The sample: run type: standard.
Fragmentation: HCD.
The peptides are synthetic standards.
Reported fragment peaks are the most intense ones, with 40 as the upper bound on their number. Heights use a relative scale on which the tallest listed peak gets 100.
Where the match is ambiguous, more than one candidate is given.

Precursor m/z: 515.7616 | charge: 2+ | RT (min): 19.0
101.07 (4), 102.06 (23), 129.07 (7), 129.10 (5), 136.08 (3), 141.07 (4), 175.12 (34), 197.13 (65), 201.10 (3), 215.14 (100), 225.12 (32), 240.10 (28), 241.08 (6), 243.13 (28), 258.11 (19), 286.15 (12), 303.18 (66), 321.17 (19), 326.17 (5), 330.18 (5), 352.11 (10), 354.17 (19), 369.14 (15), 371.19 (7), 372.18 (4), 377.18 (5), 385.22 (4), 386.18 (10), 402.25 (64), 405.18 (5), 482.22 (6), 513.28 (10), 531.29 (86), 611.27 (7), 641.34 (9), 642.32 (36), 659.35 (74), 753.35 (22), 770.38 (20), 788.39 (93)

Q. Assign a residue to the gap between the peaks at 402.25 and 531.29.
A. The difference is 129.04, which corresponds to glutamate (E), residue mass 129.04.

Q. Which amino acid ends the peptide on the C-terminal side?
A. R, arginine.

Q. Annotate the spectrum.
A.
| m/z | ion |
|---|---|
| 175.12 | y1 |
| 303.18 | y2 |
| 402.25 | y3 |
| 531.29 | y4 |
| 659.35 | y5 |
| 330.18 | y5++ |
| 788.39 | y6 |
| 243.13 | b2 |
| 372.18 | b3 |
| 286.15 | y2-NH3 |
| 385.22 | y3-NH3 |
| 513.28 | y4-H2O |
| 641.34 | y5-H2O |
| 642.32 | y5-NH3 |
| 321.17 | y5-H2O++ |
| 770.38 | y6-H2O |
| 386.18 | y6-NH3++ |
| 225.12 | b2-H2O |
| 354.17 | b3-H2O |
| 482.22 | b4-H2O |
| 611.27 | b5-H2O |
| 102.06 | a1 |
| 215.14 | a2 |
| 240.10 | int EQ-H2O |
| 258.11 | int EQ |
| 371.19 | int LEQ |
| 101.07 | imm(Q) |

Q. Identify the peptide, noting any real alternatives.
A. ELEQEVQR - 0.99

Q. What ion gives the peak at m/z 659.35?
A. m/z 659.35, ion y5, the last 5 residues (QEVQR), charge 1+.

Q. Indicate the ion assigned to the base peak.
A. That peak, m/z 215.14, is a2: the first 2 residues (EL), charge 1+, minus CO.

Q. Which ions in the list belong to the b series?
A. b2 and b3.